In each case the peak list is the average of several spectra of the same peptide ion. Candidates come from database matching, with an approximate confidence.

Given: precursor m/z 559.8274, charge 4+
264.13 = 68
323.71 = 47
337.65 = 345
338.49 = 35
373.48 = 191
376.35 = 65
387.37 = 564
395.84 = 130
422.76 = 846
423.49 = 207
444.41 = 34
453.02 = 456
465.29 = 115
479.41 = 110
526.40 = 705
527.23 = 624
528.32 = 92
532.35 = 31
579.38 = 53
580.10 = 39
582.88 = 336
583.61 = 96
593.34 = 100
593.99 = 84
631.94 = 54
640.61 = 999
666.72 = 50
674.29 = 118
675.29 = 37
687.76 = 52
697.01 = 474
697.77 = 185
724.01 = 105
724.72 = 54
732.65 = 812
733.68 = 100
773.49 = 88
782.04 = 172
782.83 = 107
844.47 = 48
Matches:
* [+229.1629]-C[+57.0215]HFVAIDIFNGK[+229.1629]K[+229.1629] (very strong, 99%)
Molecular formula: C95[13C]12H169N22[15N]3O24S
Intensity explained: 75%
Order taken from the database: C1-H2, G11-K12
What each peak is:
264.13 = 68 <b2++>
323.71 = 47 <unknown>
337.65 = 345 <b3++>
338.49 = 35 <unknown>
373.48 = 191 <unknown>
376.35 = 65 <y1+>
387.37 = 564 <b4++>
395.84 = 130 <y3++>
422.76 = 846 <b5++>
423.49 = 207 <unknown>
444.41 = 34 <unknown>
453.02 = 456 <y4++>
465.29 = 115 <y8+++>
479.41 = 110 <b6++>
526.40 = 705 <y5++>
527.23 = 624 <unknown>
528.32 = 92 <unknown>
532.35 = 31 <unknown>
579.38 = 53 <unknown>
580.10 = 39 <unknown>
582.88 = 336 <y6++>
583.61 = 96 <unknown>
593.34 = 100 <b8++>
593.99 = 84 <unknown>
631.94 = 54 <unknown>
640.61 = 999 <y7++>
666.72 = 50 <unknown>
674.29 = 118 <b3+>
675.29 = 37 <b3+ 13C>
687.76 = 52 <unknown>
697.01 = 474 <y8++>
697.77 = 185 <unknown>
724.01 = 105 <b10++>
724.72 = 54 <unknown>
732.65 = 812 <y9++>
733.68 = 100 <unknown>
773.49 = 88 <unknown>
782.04 = 172 <y10++>
782.83 = 107 <unknown>
844.47 = 48 <b5+>

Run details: Species of origin: Zea mays. Tandem mass spectra were obtained by CID. Expect fragment mass errors of up to 0.5 m/z.